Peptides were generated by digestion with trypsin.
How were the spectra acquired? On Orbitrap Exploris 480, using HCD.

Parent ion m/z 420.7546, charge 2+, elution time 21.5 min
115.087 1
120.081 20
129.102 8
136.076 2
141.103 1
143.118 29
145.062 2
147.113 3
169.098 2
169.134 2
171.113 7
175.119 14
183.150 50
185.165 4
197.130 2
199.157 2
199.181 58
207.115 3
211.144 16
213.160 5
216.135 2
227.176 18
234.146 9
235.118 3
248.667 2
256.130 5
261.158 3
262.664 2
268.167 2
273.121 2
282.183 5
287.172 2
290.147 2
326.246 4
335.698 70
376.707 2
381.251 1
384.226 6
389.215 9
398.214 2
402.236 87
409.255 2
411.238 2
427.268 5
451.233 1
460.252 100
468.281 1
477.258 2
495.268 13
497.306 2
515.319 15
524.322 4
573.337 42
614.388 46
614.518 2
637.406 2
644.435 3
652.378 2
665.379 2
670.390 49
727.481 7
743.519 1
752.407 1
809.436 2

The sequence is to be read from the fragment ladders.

The precursor ion (m/z 420.7546, charge 2+) has a neutral mass of 839.495 Da.

y ladder, read from the C-terminal end, beginning with water plus a proton (19.018):
y1 175.119: +156.101 = R
y2 290.147: +115.028 = D
y3 389.215: +99.068 = V
y4 460.252: +71.037 = A
y5 573.337: +113.085 = L/I
y6 670.390: +97.053 = P
Intact peptide (MH+) less the final y ion: 170.11 = a gap that fits A + V, or G + L/I (order open)

From a start of one proton (1.007), the b ions read from the N-terminal end:
b2 171.113: +170.106 = a gap that fits A + V, or G + L/I (order open)
b3 268.167: +97.054 = P
b4 381.251: +113.084 = L/I

Together the steps give [gap 170.106]PLAVDR, with each open stretch written as its mass. Any L could be I.

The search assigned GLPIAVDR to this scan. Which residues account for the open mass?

GL weighs 170.106, for the gap of 170.106.
Total: 839.487 Da calculated, 839.495 Da from the precursor.

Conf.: almost certain, 99%
What each peak is:
143.118: a(2)
171.113: b(2)
175.119: y(1)
183.150: internal LP-CO
211.144: internal LP
268.167: b(3)
273.121: y(2)-NH3
282.183: internal PIA
287.172: y(5)++
290.147: y(2)
335.698: y(6)++
381.251: b(4)
389.215: y(3)
460.252: y(4)
573.337: y(5)
652.378: y(6)-H2O
670.390: y(6)
Probable second peptide in the scan: GQKIPIFSGSGLPHNK, 4+, precursor 420.74. Ions: y(1) 147.113, y(2) 261.158, y(3) 398.214, b(4) 427.268, y(4) 495.268, b(5) 524.322, b(6) 637.406, y(6) 665.379, y(7) 752.407